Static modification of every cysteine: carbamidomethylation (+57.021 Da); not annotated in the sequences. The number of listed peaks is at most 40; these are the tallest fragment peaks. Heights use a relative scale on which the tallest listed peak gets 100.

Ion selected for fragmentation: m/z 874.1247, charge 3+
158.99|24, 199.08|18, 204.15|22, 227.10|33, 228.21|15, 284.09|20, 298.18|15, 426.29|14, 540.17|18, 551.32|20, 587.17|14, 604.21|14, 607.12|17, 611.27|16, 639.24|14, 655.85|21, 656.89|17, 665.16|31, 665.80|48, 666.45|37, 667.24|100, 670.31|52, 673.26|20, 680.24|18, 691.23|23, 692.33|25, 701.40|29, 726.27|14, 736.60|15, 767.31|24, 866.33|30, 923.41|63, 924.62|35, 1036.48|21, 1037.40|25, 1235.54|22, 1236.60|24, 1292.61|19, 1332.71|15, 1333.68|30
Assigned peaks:
- y2 +GK, 204.15
- y3++ +I, 158.99
- y5 +SF, 551.32
- y6 +E, 680.24
- y7 +S, 767.31
- y8 +V, 866.33
- y9 +G, 923.41
- y10 +L, 1036.48
- y12++ +AI, 611.27
- b5, 604.21
- b6 +S, 691.23
- b12++, 665.80
- b14++ +AA, 736.60
- b5-NH3, 587.17
- b6-H2O, 673.26
Proposed peptide: QFSQLSPAEQNVAAILGVSESFIGK (good, 90%)
Modifications: none; Theoretical neutral mass: 2619.3544 Da; Share of listed intensity explained: 36%; Bonds covered: 13 of 24; Order not shown by the fragments: Q1-L5, P7-V12, S21-F22, G24-K25

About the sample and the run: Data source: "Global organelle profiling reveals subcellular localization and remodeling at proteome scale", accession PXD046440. The study's record names Homo sapiens and Human coronavirus OC43. Protease: trypsin. Acquired on Orbitrap Fusion Lumos with HCD. The fragment scans are low resolution (about ±0.5 m/z).